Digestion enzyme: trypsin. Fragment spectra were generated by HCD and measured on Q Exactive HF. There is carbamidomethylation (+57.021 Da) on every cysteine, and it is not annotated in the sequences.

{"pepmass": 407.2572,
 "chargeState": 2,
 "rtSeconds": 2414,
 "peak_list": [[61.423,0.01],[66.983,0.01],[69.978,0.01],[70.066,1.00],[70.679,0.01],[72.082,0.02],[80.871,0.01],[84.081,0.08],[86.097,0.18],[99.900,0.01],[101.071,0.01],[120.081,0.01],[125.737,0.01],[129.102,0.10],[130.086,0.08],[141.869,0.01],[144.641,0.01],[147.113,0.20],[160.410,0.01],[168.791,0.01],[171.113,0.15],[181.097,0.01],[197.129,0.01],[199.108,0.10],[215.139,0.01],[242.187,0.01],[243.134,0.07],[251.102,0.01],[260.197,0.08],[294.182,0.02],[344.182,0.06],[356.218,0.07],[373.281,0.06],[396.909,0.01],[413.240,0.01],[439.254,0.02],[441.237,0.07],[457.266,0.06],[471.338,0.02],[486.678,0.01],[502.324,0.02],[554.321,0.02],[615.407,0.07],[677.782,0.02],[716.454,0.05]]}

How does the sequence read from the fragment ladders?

The uncharged mass of the precursor at m/z 407.2572 (2+) is 812.500 Da.

The y series goes from the C-terminus, and its starting value is water plus a proton (19.018):
y1 147.113: +128.095 = K
y2 260.197: +113.084 = L/I
y3 373.281: +113.084 = L/I
y4 502.324: +129.043 = E
y5 615.407: +113.083 = L/I
y6 716.454: +101.047 = T
Going from the last y ion to the whole peptide (MH+): 97.05 = P

Here is the b series, read from the N-terminus and starting from a proton (1.007):
b2 199.108: +198.101 = a gap that could be P + T
b4 441.237: +242.129 = a gap that could be E + L/I, or K + N
b5 554.321: +113.084 = L/I
How far from the last b ion to MH+ minus water? 241.18 = a gap that could be K + L/I

The spectrum matches PTLELLK, whose calculated mass is 812.501 Da. The ladders do not distinguish L from I.

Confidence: very high, 99%
Assigned peaks: 147.113 is y1, 260.197 is y2, 373.281 is y3, 502.324 is y4, 615.407 is y5, 716.454 is y6, 199.108 is b2, 441.237 is b4, 554.321 is b5, 129.102 is y1-18, 130.086 is y1-17, 242.187 is y2-18, 181.097 is b2-18, 294.182 is b3-18, 171.113 is a2, 413.240 is a4, 197.129 is TL-18 internal, 215.139 is TL internal, 243.134 is LE internal, 344.182 is TLE internal, 356.218 is LEL internal, 457.266 is TLEL internal, 70.066 is immonium P, 84.081 is immonium K-17, 86.097 is immonium L/I